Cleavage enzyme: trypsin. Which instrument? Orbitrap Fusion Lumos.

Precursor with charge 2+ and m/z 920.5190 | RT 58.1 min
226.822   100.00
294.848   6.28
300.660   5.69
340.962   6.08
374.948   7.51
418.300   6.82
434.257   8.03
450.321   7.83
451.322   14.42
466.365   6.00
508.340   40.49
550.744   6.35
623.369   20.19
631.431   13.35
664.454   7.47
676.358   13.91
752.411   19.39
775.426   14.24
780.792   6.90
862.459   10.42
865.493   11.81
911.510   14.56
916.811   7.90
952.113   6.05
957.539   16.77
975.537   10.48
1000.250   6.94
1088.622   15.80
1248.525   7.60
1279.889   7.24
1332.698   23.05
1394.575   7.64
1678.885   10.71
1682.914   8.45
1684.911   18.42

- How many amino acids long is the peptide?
  12 residues long.

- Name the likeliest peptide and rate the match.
  1. [+304.2071]-EGANVSIIEN[+0.9840]GK[+304.2071]	99%

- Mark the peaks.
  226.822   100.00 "?"
294.848   6.28 "?"
300.660   5.69 "?"
340.962   6.08 "?"
374.948   7.51 "?"
418.300   6.82 "?"
434.257   8.03 "b1"
450.321   7.83 "?"
451.322   14.42 "y1"
466.365   6.00 "?"
508.340   40.49 "y2"
550.744   6.35 "?"
623.369   20.19 "y3"
631.431   13.35 "?"
664.454   7.47 "?"
676.358   13.91 "b4"
752.411   19.39 "y4"
775.426   14.24 "b5"
780.792   6.90 "?"
862.459   10.42 "b6"
865.493   11.81 "y5"
911.510   14.56 "prec-H2O²⁺"
916.811   7.90 "?"
952.113   6.05 "?"
957.539   16.77 "b7-H2O"
975.537   10.48 "b7"
1000.250   6.94 "?"
1088.622   15.80 "b8"
1248.525   7.60 "?"
1279.889   7.24 "?"
1332.698   23.05 "b10"
1394.575   7.64 "?"
1678.885   10.71 "?"
1682.914   8.45 "?"
1684.911   18.42 "?"

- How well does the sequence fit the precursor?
  Expected m/z 920.5190; deviation 0.0 ppm.

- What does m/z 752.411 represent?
  m/z 752.411 represents y4, namely the last 4 residues (ENGK), charge 1+.

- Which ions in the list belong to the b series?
  b1, b4, b5, b6, b7, b8 and b10.